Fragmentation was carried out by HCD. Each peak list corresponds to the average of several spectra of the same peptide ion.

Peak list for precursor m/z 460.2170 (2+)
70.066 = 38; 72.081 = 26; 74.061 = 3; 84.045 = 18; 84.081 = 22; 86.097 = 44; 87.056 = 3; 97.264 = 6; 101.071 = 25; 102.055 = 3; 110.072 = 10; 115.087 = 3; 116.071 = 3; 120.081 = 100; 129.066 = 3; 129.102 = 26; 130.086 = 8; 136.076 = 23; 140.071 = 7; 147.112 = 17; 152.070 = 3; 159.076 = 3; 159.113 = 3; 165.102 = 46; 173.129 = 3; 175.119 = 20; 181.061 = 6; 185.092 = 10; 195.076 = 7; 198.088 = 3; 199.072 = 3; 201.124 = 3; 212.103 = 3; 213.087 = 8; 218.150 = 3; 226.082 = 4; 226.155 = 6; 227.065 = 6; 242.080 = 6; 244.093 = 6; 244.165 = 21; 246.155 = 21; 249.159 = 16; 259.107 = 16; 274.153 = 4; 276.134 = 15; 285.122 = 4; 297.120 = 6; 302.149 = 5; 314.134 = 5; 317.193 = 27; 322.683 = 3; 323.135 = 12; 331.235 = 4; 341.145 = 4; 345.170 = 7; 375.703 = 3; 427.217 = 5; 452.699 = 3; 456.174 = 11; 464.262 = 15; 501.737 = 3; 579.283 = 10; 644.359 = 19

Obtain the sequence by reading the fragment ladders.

Precursor m/z 460.2170 at 2+ works out to 918.419 Da neutral mass.

y series, C-terminal end first, starting from the mass of water plus a proton (19.018):
y1 175.119: +156.101 = R
y2 246.155: +71.036 = A
y3 317.193: +71.038 = A
y4 464.262: +147.069 = F
y5 579.283: +115.021 = D
Remaining mass between the last y ion and MH+: 340.14 = a gap of unknown composition

Reading the b ions from the N-terminus, with a proton (1.007) as the start:
b2 213.087: +212.080 = a gap that could be D + P
b3 341.145: +128.058 = Q
b4 456.174: +115.029 = D

Result: [212.080]QDFAAR, incomplete where a mass is shown.

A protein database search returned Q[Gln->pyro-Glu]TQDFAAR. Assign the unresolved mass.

Q[Gln->pyro-Glu]T weighs 212.080, for the gap of 212.080.
Peptide mass: 918.420 Da (calculated).

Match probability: 0.99
Fragment assignments:
175.12	y1+
246.16	y2+
317.19	y3+
464.26	y4+
579.28	y5+
213.09	b2+
341.15	b3+
456.17	b4+
345.17	y6-H2O++
195.08	b2-H2O+
323.14	b3-H2O+
84.05	a1+
185.09	a2+
74.06	imm(T)
101.07	imm(Q)
120.08	imm(F)